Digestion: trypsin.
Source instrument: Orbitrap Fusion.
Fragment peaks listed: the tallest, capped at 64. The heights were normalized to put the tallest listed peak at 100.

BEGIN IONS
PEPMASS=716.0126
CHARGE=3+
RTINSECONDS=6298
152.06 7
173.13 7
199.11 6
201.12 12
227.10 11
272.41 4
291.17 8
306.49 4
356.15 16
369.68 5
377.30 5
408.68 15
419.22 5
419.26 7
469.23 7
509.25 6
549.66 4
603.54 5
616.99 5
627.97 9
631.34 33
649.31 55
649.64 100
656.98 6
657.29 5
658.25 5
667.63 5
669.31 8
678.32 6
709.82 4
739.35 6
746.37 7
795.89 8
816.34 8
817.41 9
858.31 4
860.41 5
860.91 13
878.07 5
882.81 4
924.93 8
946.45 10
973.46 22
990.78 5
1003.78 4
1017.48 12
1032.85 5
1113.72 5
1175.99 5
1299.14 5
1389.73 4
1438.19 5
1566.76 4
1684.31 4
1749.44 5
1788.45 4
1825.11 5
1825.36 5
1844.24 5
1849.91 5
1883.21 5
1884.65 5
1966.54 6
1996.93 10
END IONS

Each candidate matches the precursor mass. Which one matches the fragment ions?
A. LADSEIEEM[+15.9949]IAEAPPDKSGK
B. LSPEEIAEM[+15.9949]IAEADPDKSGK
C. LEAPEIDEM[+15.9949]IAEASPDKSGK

Which one? B, LSPEEIAEM[+15.9949]IAEADPDKSGK. Matches among the b and y ions: 3 for A, 14 for B and 3 for C.

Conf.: almost certain, 99%
Ion assignments: 173.13 (a2), 201.12 (b2), 291.17 (y3), 356.15 (int. PEE), 419.26 (y4), 469.23 (int. PEEI), 509.25 (y10++), 631.34 (y6), 649.31 (y18+++), 649.64 (y18+++ isotope), 669.31 (int. PEEIAE), 678.32 (y19+++), 739.35 (y14++), 746.37 (y7), 795.89 (y15++), 817.41 (y8), 860.41 (y16++), 924.93 (y17++), 946.45 (y9), 973.46 (y18++), 1017.48 (y10)